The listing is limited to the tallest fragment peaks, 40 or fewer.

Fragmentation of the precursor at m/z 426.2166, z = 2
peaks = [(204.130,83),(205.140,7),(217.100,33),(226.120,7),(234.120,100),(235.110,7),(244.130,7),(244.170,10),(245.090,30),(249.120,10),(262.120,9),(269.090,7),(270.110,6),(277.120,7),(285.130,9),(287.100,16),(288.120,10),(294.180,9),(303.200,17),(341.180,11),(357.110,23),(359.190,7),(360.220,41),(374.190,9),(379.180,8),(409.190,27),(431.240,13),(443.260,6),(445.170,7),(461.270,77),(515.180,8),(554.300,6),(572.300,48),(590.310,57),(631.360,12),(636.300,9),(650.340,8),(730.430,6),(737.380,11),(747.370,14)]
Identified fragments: 204.13 is y2 +GK | 303.20 is y3 +V | 360.22 is y4 +G | 461.27 is y5 +T | 590.31 is y6 +E | 737.38 is y7 +F | 262.12 is b2 +NF | 443.26 is y5-H2O | 572.30 is y6-H2O | 245.09 is b2-NH3 | 234.12 is a2 | 288.12 is internal ETG
Suggested sequence: NFETGVGK - secure
Mods: none
Mass error: +0.2 ppm
Matched intensity: 62%
Organism: Rattus norvegicus
Order not fixed by the main ion series: G7-K8

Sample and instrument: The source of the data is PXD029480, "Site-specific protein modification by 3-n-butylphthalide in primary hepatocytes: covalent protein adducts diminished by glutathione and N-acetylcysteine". The biological source of the sample is Rattus norvegicus. Proteolysis: trypsin. Note that the instrument was Q Exactive HF-X.